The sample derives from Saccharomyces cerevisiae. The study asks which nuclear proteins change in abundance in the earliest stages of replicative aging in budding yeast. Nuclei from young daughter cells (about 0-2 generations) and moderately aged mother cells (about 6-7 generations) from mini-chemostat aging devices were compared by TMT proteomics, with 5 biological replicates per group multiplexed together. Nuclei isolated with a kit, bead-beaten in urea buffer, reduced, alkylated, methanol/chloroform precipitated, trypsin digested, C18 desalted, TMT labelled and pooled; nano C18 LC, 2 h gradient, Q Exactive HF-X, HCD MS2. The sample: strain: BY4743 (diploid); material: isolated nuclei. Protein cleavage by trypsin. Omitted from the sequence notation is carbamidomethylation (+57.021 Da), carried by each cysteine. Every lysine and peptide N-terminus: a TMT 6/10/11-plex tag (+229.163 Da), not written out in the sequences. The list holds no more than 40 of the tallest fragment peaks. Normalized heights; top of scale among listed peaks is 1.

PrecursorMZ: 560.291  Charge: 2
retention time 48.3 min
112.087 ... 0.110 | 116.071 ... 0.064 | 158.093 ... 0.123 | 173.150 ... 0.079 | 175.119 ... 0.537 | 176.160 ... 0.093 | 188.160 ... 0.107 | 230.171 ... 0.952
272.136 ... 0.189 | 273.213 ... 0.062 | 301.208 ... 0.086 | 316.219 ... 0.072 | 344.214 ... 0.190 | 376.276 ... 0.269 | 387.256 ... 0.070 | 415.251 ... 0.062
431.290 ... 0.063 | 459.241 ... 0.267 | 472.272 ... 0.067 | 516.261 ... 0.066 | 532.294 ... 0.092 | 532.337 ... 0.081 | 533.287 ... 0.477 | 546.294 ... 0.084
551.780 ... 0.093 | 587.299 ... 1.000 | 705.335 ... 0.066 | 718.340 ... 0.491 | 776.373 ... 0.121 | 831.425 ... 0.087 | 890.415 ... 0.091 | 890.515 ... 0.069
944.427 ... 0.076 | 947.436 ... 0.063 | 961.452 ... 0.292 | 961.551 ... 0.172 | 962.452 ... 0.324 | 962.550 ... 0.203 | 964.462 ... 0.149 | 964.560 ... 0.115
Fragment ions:
| m/z | ion |
|---|---|
| 175.119 | y(1) +R |
| 533.287 | y(4) +MIN |
| 705.335 | y(6) +GD |
| 776.373 | y(7) +A |
| 344.214 | b(1) +N |
| 415.251 | b(2) +A |
| 472.272 | b(3) +G |
| 587.299 | b(4) +D |
| 718.340 | b(5) +M |
| 831.425 | b(6) +I |
| 158.093 | y(1)-NH3 |
| 272.136 | y(2)-NH3 |
| 516.261 | y(4)-NH3 |
| 316.219 | a(1) |
| 387.256 | a(2) |
| 551.780 | precursor-NH3++ |
| 112.087 | Imm-R-NH3 |
| 230.171 | intact tag |
Top hit: NAGDMINR [0.99]
PTMs: only the fixed ones
Theoretical neutral mass: 1118.5705 Da
Intensity explained: 62%
Backbone bonds with an ion: 7 of 7